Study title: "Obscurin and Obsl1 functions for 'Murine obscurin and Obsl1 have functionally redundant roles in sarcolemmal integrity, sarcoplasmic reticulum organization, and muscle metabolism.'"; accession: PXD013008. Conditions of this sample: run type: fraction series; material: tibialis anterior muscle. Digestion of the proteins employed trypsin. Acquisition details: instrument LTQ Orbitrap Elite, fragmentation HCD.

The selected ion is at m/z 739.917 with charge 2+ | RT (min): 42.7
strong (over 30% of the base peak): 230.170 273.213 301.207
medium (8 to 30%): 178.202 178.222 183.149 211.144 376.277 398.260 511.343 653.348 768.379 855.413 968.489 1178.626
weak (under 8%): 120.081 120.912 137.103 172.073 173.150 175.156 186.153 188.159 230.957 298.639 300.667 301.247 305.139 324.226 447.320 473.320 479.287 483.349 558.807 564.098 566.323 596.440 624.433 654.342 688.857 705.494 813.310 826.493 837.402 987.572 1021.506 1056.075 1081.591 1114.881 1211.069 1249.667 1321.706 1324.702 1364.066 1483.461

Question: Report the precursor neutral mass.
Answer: 1477.819 Da [(m/z − 1.00728) × 2].

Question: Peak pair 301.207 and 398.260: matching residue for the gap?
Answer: Gap of 97.053 observed, consistent with residue mass 97.053 for proline (P).

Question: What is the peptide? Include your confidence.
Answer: [TMT6plex]-APILSDSSCK[TMT6plex] - 99%

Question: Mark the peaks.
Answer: 376.277 [y1+ +K[TMT6plex]], 479.287 [y2+ +C], 566.323 [y3+ +S], 653.348 [y4+ +S], 768.379 [y5+ +D], 855.413 [y6+ +S], 968.489 [y7+ +L], 1081.591 [y8+ +I], 1178.626 [y9+ +P], 301.207 [b1+ +[TMT6plex]-A], 398.260 [b2+ +P], 511.343 [b3+ +I], 624.433 [b4+ +L], 826.493 [b6+ +SD], 837.402 [y6-H2O+], 273.213 [a1+], 483.349 [a3+], 183.149 [PI-CO internal], 211.144 [PI internal], 324.226 [PIL internal], 230.170 [cleaved tag]

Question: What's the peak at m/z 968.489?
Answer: The ion y7+ accounts for m/z 968.489: the last 7 residues (LSDSSCK), charge 1+.